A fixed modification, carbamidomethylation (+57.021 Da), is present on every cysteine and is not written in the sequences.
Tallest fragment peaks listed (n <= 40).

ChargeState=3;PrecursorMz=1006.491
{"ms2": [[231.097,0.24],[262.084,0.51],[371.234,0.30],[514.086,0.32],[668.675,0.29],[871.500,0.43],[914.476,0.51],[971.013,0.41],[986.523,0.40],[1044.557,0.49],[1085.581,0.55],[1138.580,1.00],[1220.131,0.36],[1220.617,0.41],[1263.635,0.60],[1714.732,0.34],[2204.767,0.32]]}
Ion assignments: 371.234 y3 +PVR | 871.500 y8 | 986.523 y9 +D | 1085.581 y10 +V | 914.476 y17^2+ | 971.013 y18^2+ +I | 1044.557 y19^2+ +F | 1138.580 y21^2+ +ST | 1220.131 y22^2+ +Y | 1263.635 y23^2+ +S | 231.097 b2 +TE | 262.084 internal-NM(ox)
Sequences that fit:
1) TENM(ox)SYSTFITNLDNGKVDSVSVQPVR | 0.90
Modified residues: oxidation on M4
Chemical formula: C128H205N35O47S
Theoretical neutral mass: 3016.4448 Da
Bond coverage: 11 of 26
Observed mass: 3016.451 Da

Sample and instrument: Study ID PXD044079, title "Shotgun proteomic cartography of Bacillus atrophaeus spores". Sample source (organism): Bacillus atrophaeus ATCC 9372. Experimental condition: strain: ATCC 9372; material: spores; extract: SDS-PAGE single band, trypsin digest. The enzyme used for digestion was trypsin. The mass spectrometer was Q Exactive HF.